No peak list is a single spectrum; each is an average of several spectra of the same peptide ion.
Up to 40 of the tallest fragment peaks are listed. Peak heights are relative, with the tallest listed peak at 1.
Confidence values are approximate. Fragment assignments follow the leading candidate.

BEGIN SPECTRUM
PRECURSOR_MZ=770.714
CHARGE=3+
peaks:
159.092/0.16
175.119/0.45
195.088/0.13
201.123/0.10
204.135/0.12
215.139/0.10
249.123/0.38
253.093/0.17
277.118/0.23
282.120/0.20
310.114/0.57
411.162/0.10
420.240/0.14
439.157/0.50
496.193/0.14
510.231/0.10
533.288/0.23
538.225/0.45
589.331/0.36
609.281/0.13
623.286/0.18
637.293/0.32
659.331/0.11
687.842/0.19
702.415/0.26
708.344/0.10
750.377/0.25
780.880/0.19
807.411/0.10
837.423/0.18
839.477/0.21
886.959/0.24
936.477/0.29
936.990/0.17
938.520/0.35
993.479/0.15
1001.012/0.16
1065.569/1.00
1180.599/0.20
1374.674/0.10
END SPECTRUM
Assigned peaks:
y(1) 175.119
y(5) 589.331
y(6) 702.415
y(7) 839.477
y(7)^2+ 420.240
y(9) 1065.569
y(9)^2+ 533.288
y(10) 1180.599
y(11)^2+ 659.331
y(12) 1374.674
y(12)^2+ 687.842
y(13)^2+ 780.880
y(14)^2+ 837.423
y(15)^2+ 886.959
y(17)^2+ 1001.012
b(3) 310.114
b(4) 439.157
b(5) 538.225
b(6) 637.293
b(7) 750.377
b(9) 993.479
b(11)^2+ 623.286
a(3) 282.120
a(4) 411.162
a(5) 510.231
internal GH 195.088
internal TL 215.139
internal HD 253.093
internal WGHD 496.193
Imm-W 159.092
Candidates:
#1 N[Deamidated]GHEVVLWGHDPEHIATLER, probability 99%
Modifications: deamidation on N1
Matched intensity: 79%
Bond coverage: 13 of 19
Taxon: Escherichia coli
Residues the ladder does not order: N1-H3, P12-E13, A16-E19

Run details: Sample source (organism): Escherichia coli. Fragmentation method: HCD.